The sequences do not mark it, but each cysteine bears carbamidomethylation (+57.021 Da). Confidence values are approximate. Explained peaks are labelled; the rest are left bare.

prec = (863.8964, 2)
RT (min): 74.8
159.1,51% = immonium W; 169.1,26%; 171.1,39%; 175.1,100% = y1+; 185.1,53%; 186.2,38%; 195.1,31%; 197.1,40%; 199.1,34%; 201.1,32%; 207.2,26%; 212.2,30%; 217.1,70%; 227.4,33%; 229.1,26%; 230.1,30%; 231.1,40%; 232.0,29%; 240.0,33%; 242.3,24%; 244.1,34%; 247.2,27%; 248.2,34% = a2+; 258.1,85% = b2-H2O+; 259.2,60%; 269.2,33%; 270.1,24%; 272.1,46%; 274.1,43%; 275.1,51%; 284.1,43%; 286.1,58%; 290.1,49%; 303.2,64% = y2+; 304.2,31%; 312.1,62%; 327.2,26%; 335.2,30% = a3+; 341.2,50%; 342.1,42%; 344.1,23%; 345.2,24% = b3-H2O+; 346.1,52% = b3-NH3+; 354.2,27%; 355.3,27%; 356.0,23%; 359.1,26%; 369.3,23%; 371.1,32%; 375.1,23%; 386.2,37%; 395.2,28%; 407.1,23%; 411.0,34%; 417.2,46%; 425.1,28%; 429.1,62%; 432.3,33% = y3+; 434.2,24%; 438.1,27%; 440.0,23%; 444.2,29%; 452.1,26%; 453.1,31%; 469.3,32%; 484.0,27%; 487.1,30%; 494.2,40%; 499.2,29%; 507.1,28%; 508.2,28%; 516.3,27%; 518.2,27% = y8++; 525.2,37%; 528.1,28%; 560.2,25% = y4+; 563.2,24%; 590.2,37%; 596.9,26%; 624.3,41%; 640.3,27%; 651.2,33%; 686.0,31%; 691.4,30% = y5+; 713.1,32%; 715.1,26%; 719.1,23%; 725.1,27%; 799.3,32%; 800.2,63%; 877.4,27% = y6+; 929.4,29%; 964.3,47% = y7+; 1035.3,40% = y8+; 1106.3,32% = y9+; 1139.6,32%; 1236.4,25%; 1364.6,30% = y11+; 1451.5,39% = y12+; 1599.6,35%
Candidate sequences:
1) KFSEEAASWMQEQR (confidence 99%)
Precursor error: +0.1 ppm
Bond coverage: 11 of 13
Species: Escherichia coli
Order not fixed by the main ion series: K1-F2

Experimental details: The analysed material came from Escherichia coli. Sample details: material: cells. For digestion, trypsin was used. Analysis was carried out on Orbitrap Fusion Lumos. Fragment masses are of low resolution, good to about 0.5 m/z.